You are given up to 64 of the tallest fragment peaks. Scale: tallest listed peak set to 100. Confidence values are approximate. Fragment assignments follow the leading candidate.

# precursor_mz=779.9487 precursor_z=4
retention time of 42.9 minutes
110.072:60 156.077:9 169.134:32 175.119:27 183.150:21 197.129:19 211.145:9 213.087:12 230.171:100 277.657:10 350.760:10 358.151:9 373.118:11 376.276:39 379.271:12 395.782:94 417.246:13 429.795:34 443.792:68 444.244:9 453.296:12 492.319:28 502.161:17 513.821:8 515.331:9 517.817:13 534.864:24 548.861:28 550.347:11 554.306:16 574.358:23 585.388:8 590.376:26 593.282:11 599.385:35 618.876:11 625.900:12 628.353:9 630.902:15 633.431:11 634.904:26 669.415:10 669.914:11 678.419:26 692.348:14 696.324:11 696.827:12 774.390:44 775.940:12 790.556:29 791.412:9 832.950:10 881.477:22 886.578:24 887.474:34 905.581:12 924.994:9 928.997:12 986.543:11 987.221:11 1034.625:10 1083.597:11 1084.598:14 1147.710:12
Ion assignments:
y1 +K(+229.16): 376.28
y3 +GK(+229.16): 790.56
y3^2+: 395.78
y4 +D: 905.58
y4^2+: 453.30
y5 +E: 1034.63
y5^2+: 517.82
y6 +I: 1147.71
y6^2+: 574.36
y7^2+ +I: 630.90
y10^2+ +DC(+57.02)E: 832.95
y11^2+ +P: 881.48
y12^2+ +S: 924.99
b2^2+ +(+229.16)-LK(+229.16): 350.76
b3^2+ +G: 379.27
b4 +E: 886.58
b4^2+: 443.79
b5^2+ +P: 492.32
b6^2+ +L: 548.86
b7^2+ +T: 599.39
b8^2+ +A: 634.90
b9^2+ +S: 678.42
b13^2+: 929.00
b7-H2O^2+: 590.38
b8-H2O^2+: 625.90
b9-H2O^2+: 669.42
b11-NH3^2+: 775.94
int(PL-CO): 183.15
int(PL): 211.15
int(PD): 213.09
int(PDC(+57.02)): 373.12
int(PDC(+57.02)E): 502.16
tag ion: 230.17
b9-H2O^2+ iso1: 669.91
Shortlist:
* (+229.16)-LK(+229.16)GEPLTASPDC(+57.02)EIIEDGK(+229.16)K(+229.16): almost certain, 99%
Chemical formula: C126[13C]16H238N28[15N]4O42S; Matched intensity: 61%; Bond coverage: 15 of 19; Species: Mus musculus; Observed mass: 3115.766 Da

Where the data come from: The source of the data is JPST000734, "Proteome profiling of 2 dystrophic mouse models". The sample comes from Mus musculus. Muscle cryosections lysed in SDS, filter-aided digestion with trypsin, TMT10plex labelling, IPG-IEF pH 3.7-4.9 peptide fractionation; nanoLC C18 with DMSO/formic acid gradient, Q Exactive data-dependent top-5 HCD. Experimental condition: strain: C57BL/6 background; material: tibialis anterior muscle; health: mixed: healthy and Duchenne muscular dystrophy models; time: 16 weeks of age; multiplexed genotypes: wild type, mdx, mdx52 (3 mice each); fraction: IEF fraction 60. Proteolytic enzyme: trypsin. These are HCD spectra acquired on Q Exactive.